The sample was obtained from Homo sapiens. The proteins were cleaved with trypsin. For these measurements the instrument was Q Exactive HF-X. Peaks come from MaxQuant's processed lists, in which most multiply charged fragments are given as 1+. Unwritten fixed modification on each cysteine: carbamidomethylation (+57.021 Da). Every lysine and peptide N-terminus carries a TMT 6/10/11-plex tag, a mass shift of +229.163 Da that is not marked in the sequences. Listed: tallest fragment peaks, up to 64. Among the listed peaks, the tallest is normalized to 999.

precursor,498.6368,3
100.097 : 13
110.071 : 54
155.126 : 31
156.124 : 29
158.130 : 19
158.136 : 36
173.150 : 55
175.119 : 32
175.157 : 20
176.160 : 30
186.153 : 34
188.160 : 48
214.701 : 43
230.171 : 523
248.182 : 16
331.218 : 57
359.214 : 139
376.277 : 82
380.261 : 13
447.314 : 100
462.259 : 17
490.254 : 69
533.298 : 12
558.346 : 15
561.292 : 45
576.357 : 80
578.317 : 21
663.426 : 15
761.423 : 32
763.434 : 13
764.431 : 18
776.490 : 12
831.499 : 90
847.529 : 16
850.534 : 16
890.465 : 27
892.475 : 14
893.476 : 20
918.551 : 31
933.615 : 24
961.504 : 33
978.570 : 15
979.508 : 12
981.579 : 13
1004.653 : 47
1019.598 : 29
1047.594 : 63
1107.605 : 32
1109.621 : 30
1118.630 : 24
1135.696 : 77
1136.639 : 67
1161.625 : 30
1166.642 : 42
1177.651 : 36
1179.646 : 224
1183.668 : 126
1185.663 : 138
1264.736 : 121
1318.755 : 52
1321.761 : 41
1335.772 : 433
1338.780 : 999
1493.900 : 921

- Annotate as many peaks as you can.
  y(1) +K 376.28, y(2) +A 447.31, y(3) +E 576.36, y(4) +K 933.62, y(5) +A 1004.65, y(6) +M 1135.70, b(1) +E 359.21, b(2) +M 490.25, b(3) +A 561.29, b(4) +K 918.55, b(5) +E 1047.59, b(6) +A 1118.63, y(3)-H2O 558.35, a(1) 331.22, a(2) 462.26, a(3) 533.30, a(5) 1019.60, parent 1493.90, tag ion 230.17

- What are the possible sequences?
  EMAKEAK (confidence 99%)

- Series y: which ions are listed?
  y1, y2, y3, y4, y5 and y6.

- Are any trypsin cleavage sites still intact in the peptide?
  The chain stayed uncut after K4, which makes 1.

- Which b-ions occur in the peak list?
  b1, b2, b3, b4, b5 and b6.

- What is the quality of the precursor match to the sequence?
  A theoretical m/z of 498.6370 puts the error at -0.4 ppm.